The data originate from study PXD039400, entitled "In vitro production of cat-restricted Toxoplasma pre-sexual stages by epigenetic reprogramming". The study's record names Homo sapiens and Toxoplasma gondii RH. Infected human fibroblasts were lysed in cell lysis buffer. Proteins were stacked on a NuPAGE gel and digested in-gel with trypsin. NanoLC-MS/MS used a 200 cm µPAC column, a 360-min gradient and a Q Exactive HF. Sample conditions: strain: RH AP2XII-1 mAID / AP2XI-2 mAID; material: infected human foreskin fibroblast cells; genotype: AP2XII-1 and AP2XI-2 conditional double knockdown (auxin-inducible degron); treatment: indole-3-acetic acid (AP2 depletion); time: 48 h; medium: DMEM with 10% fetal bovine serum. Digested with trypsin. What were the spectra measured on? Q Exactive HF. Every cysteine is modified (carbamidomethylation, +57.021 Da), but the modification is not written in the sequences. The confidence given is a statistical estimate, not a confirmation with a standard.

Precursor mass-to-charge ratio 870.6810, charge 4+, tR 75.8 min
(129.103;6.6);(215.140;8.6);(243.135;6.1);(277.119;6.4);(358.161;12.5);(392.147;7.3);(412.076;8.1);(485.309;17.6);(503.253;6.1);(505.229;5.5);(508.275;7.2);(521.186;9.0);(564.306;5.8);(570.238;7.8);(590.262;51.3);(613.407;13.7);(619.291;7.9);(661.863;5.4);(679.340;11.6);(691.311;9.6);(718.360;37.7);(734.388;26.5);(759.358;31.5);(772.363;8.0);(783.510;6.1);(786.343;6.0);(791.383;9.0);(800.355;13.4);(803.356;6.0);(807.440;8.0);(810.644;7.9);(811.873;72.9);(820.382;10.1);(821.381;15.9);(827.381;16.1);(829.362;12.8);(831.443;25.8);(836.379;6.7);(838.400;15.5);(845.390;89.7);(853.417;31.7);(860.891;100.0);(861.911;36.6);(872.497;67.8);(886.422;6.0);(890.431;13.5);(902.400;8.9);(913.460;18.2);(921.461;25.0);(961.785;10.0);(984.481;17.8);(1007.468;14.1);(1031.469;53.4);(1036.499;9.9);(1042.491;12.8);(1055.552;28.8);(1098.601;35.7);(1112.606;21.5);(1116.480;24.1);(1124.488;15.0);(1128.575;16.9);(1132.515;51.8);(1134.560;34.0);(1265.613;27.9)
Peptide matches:
1. ELLGGKPQEEEEGEEKETPLEDDDGIKPAAVK - fairly high
Modified residues: none
Chemical formula: C148H239N37O59
Calculated mass: 3478.6839 Da
Bond coverage: 8 of 31
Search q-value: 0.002
Species: Toxoplasma gondii
Residues the ladder does not order: E1-L2, L3-Q8, E9-T18, P19-E21, G25-I26, A29-K32
Fragment matches: 1031.469 [b28+++]; 734.388 [y14++]; 485.309 [y5]; 1128.575 [y11]; 613.407 [y6]; 215.140 [a2]; 129.103 [y1-H2O]; 783.510 [y8]; 243.135 [b2]; 886.422 [y24+++]